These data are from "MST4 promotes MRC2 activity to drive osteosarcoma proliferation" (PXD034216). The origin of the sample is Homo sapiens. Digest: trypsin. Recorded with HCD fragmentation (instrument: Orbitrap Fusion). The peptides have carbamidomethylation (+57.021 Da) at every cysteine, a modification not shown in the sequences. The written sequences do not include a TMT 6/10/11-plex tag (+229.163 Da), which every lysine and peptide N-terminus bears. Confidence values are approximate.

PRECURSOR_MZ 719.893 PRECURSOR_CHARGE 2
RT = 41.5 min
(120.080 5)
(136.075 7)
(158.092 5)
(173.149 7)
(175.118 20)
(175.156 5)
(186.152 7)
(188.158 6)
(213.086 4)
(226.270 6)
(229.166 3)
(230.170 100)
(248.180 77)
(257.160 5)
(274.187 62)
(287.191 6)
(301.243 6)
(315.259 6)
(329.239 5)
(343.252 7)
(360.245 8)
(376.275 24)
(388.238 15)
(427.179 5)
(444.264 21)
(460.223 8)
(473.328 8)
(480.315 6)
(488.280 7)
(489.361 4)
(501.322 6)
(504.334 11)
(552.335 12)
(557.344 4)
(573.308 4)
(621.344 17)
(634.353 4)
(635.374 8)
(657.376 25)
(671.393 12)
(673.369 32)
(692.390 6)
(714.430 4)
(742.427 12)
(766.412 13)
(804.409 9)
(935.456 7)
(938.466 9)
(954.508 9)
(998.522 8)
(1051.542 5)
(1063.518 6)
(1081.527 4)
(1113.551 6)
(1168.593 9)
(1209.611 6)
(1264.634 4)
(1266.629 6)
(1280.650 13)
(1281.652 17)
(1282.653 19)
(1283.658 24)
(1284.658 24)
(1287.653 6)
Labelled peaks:
  376.275 y1 +K
  504.334 y2 +Q
  635.374 y3 +M
  766.412 y4 +M
  938.466 y6 +GD
  1051.542 y7 +I
  287.191 b1 +G
  388.238 b2 +T
  501.322 b3 +I
  673.369 b5 +GD
  804.409 b6 +M
  935.456 b7 +M
  1063.518 b8 +Q
  360.245 a2
  473.328 a3
  230.170 whole tag
Peptide call: GTIGDMMQK
Assignment confidence: near certain
Chemical formula: C55[13C]8H109N13[15N]2O18S2; Matched intensity: 33%; Cleavages seen: 7 of 8; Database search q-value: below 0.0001; Observed mass: 1437.771 Da; Stretches of unproven order: G4-D5